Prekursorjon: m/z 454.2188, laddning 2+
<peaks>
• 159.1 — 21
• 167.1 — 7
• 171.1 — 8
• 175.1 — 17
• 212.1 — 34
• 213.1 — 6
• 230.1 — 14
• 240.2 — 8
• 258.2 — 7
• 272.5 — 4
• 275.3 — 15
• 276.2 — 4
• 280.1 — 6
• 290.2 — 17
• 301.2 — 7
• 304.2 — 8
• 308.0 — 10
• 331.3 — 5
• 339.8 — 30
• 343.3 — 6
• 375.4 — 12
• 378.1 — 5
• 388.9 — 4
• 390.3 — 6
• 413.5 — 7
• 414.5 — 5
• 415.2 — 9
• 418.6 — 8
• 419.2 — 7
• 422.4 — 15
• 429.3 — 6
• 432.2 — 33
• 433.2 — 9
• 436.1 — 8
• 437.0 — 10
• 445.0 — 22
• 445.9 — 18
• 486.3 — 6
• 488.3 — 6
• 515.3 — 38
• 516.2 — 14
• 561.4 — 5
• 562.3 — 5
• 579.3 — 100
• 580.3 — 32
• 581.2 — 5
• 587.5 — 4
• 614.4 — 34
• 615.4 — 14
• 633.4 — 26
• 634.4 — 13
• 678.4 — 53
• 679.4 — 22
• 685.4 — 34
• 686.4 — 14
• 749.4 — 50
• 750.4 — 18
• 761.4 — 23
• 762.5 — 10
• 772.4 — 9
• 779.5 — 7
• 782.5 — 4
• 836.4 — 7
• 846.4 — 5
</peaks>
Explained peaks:
ion	m/z
b2	159.1
y1	175.1
b3-H2O	212.1
b3	230.1
y4^2	290.2
a4	301.2
y2	304.2
y5^2	339.8
y6^2	375.4
y3-NH3	415.2
y3	432.2
y3 13C	433.2
precursor-H2O^2	445.0
y4-NH3	562.3
y4	579.3
y4 13C	580.3
y5	678.4
y5 13C	679.4
y6	749.4
y6 13C	750.4
y7	836.4
Candidate: ASAVM(+15.99)QER
How sure: 0.99
Calculated monoisotopic mass: 906.4229 Da
Precursor error: +0.1 ppm
Intensity explained: 53%
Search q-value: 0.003

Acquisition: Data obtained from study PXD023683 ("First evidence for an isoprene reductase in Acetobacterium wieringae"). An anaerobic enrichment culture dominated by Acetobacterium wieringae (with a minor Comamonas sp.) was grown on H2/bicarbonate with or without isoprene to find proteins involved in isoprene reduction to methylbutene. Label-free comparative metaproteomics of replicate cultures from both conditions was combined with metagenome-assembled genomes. The sample: organism: enrichment culture (Acetobacterium wieringae and Comamonas sp.); material: cells; medium: H2/bicarbonate minimal medium; treatment: no isoprene; time: 10 days. Protein cleavage by trypsin. Instrument = Orbitrap Fusion Lumos; fragmentation = HCD. Fragment tolerance: 0.5 m/z.